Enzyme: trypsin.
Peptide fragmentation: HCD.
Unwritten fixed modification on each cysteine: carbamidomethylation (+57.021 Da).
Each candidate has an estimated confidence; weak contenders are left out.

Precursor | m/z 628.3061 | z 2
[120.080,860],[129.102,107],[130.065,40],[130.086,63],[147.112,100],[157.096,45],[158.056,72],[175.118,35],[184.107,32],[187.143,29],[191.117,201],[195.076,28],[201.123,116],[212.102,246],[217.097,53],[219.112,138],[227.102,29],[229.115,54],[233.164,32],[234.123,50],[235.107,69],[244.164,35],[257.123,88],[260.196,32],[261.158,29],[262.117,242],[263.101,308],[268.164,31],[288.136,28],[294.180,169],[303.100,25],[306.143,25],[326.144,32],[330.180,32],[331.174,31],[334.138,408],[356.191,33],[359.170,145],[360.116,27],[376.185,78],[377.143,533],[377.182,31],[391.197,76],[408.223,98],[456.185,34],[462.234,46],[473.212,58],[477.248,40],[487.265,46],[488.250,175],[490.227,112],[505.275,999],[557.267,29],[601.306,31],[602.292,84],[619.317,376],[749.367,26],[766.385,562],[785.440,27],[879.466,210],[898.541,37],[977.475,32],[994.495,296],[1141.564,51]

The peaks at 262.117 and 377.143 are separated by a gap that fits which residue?
For a gap of 115.026, the match is aspartate (D), with residue mass 115.027.

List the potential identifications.
- [Carbamyl]-AFDLFNPNFK (confidence 99%)

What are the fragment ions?
120.080 (imm F) | 129.102 (y1-H2O) | 130.086 (y1-NH3) | 147.112 (y1) | 184.107 (internal NP-CO) | 201.123 (internal DL-CO) | 212.102 (internal NP) | 229.115 (internal DL) | 233.164 (internal LF-CO) | 234.123 (a2) | 235.107 (internal FD-CO) | 261.158 (internal LF) | 262.117 (b2) | 263.101 (internal FD) | 294.180 (y2) | 326.144 (internal NPN) | 359.170 (internal FNP) | 376.185 (internal FDL) | 377.143 (b3) | 391.197 (y3-NH3) | 408.223 (y3) | 462.234 (a4) | 473.212 (internal FNPN) | 487.265 (y4-H2O) | 488.250 (y4-NH3) | 490.227 (b4) | 505.275 (y4) | 602.292 (y5-NH3) | 619.317 (y5) | 766.385 (y6) | 879.466 (y7) | 977.475 (y8-NH3) | 994.495 (y8) | 1141.564 (y9)

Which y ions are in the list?
y1, y2, y3, y4, y5, y6, y7, y8 and y9.

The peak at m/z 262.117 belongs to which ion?
The m/z 262.117 peak is b2, meaning the first 2 residues (AF), charge 1+.

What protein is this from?
Small ribosomal subunit protein mS23 (MRPS23, Q9Y3D9), residues 84 to 93.